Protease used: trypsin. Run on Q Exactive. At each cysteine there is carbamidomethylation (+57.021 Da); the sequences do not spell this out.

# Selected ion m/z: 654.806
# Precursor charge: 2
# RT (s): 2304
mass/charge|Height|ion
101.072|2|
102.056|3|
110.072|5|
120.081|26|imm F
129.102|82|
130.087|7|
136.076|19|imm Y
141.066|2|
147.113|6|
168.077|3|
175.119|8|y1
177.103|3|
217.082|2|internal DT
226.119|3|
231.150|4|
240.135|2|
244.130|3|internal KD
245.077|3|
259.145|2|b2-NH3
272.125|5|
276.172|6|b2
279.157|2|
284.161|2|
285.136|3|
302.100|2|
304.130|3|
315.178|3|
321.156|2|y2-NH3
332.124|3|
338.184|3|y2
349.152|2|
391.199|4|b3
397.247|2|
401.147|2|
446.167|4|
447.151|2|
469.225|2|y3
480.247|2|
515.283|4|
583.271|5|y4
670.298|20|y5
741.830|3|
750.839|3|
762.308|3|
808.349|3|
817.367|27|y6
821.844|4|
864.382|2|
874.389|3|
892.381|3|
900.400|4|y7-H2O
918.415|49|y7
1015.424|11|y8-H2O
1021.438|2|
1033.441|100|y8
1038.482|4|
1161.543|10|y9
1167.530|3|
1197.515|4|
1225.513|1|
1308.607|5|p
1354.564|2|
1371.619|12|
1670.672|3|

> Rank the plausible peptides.
FKDTFSNMYR
Confidence in the match: 0.99
Likely also present: QGYDEGFESGREEGFEK [z=3] - y1 (147.11); b3 (349.15); y4 (480.25); y9 (1038.48); y10 (1167.53); y12 (1371.62)